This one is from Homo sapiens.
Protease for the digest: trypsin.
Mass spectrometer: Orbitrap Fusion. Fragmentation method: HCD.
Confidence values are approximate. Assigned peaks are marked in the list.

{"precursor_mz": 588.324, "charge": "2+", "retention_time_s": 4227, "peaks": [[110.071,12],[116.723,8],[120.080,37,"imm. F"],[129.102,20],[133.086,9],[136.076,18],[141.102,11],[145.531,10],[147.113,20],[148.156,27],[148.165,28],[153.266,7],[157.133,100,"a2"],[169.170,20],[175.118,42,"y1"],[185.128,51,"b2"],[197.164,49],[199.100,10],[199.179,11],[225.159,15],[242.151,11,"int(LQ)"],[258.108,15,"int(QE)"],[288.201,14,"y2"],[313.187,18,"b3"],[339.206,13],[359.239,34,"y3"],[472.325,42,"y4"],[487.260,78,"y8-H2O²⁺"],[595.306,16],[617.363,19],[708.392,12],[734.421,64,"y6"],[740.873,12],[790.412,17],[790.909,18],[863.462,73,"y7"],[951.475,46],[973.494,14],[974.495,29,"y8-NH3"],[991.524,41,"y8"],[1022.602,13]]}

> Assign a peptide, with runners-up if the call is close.
  ALQEFDLALR 99%

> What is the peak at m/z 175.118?
Identity of m/z 175.118: y1 - the last residue (R), charge 1+.

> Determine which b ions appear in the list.
b2 and b3.

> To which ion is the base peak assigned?
The ion a2 gives the peak at m/z 157.133; it corresponds to the first 2 residues (AL), charge 1+, minus CO.